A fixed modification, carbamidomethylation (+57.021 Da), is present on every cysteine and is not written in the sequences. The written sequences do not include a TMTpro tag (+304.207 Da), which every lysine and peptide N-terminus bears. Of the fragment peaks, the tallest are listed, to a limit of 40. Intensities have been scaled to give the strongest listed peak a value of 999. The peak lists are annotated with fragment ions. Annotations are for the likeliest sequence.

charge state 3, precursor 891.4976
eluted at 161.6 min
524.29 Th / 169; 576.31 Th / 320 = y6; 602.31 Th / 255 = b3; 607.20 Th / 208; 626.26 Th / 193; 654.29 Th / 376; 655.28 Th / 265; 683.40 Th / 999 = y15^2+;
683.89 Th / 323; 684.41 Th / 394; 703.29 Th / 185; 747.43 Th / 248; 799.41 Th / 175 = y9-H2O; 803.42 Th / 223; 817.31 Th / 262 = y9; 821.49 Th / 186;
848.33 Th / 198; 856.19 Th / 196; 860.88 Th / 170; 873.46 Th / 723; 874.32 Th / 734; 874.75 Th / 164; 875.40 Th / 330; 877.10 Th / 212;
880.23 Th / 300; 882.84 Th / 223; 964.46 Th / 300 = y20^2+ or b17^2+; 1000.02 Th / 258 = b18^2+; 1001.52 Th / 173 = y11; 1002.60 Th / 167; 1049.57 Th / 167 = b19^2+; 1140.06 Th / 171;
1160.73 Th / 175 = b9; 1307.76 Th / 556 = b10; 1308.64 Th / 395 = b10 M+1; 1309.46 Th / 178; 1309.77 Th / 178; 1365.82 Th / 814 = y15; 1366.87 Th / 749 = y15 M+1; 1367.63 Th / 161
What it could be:
- ALLGSM[+15.9949]PGLM[+15.9949]PPGLLAAAVSGLGSR [90%]
Calculated mass: 2671.4726 Da
Error: -0.6 ppm
Explained intensity: 45%
Bond coverage: 7 of 24
Source protein: Interferon regulatory factor 2-binding protein 1 (IRF2BP1, Q8IU81)
Residues: 153-177
Taxon: Homo sapiens
Precursor neutral mass: 2671.471 Da
Order not shown by the fragments: A1-L3, G4-L9, P11-L14, L15-A16, S20-R25

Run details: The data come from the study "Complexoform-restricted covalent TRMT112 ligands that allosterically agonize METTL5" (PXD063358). Source species: Homo sapiens. Chemical proteomic (activity-based protein profiling) study of bicyclopyrrolidine acrylamide stereoprobes to find proteins they engage stereoselectively in human cancer cells, leading to a TRMT112 ligand that acts only in the METTL5 complex. These runs are fractions of one TMT multiplex from protein-directed ABPP in Ramos cells pretreated with non-alkyne competitors or DMSO and then with stereomatched alkyne probes. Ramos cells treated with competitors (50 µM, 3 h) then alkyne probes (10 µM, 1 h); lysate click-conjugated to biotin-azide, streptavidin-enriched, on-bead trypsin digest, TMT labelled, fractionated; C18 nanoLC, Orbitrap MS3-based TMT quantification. Experimental condition: strain: Ramos; material: cells; extract: streptavidin enrichment of probe-labelled proteins (protein-directed ABPP); method: TMT multiplex, MS3, Orbitrap; multiplexed conditions: DMSO or competitors FWG-1A, FWG-1B, FWG-2A, FWG-2B (50 µM, 3 h) followed by alkyne probes FWG-3A, FWG-3B, FWG-4A, FWG-4B (10 µM, 1 h); fraction: 04. Protease for the digest: trypsin. Fragmentation = CID. Low-resolution MS/MS; allow 0.5 m/z on fragment masses.